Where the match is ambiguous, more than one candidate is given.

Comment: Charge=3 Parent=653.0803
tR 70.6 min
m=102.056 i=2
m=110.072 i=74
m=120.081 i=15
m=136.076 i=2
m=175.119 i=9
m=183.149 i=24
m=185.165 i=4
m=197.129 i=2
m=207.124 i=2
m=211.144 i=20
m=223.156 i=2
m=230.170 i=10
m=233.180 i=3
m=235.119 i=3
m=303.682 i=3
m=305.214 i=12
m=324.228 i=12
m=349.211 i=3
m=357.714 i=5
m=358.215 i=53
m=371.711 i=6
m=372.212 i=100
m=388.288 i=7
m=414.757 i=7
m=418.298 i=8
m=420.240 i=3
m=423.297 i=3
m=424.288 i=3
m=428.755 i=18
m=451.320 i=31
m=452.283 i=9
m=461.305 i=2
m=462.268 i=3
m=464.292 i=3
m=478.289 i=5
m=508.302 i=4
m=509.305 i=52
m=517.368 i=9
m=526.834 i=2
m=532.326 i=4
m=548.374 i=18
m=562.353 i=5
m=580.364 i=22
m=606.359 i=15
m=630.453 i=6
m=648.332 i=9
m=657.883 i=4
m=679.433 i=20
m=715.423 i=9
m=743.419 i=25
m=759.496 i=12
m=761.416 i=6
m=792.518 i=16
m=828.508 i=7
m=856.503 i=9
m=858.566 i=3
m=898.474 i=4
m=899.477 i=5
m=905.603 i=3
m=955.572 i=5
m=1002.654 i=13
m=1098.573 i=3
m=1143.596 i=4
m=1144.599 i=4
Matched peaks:
* 372.21 = b4^2
* 110.07 = Imm-H
* 509.31 = b2
* 451.32 = y1
* 743.42 = b4
* 183.15 = internal PI-28
* 580.36 = y2
* 211.14 = internal PI
* 679.43 = y3
* 428.76 = b5^2
* 792.52 = y4
* 120.08 = Imm-F
* 606.36 = b3
* 1002.65 = y6
* 305.21 = tag ion
* 324.23 = internal PIL
* 452.28 = b1
* 856.50 = b5
* 715.42 = a4
* 828.51 = a5
* 478.29 = b6^2
* 562.35 = y2-18
* 955.57 = b6
* 424.29 = a1
* 235.12 = internal PH
* 905.60 = y5
* 423.30 = internal LVPI
* 102.06 = Imm-E
* 207.12 = internal PH-28
* 197.13 = internal VP
Proposed peptide: [TMTpro]-FGPHLVPILVEK[TMTpro] (firm)
Elemental formula: C82[13C]14H155N17[15N]4O21
Share of listed intensity explained: 70%
Cleavages seen: 11 of 11
Protein match: Rho GTPase-activating protein 25 (Arhgap25, Q8BYW1)
Position in protein: 172-183
Protein's organism: Mus musculus
Order taken from the database: none

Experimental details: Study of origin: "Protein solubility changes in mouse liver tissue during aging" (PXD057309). organism=Mus musculus. Sample details: run type: fraction series; material: liver; fraction: 15. The sample was digested using trypsin. Mass spectrometer: Orbitrap Exploris 480. Fragmentation method: HCD.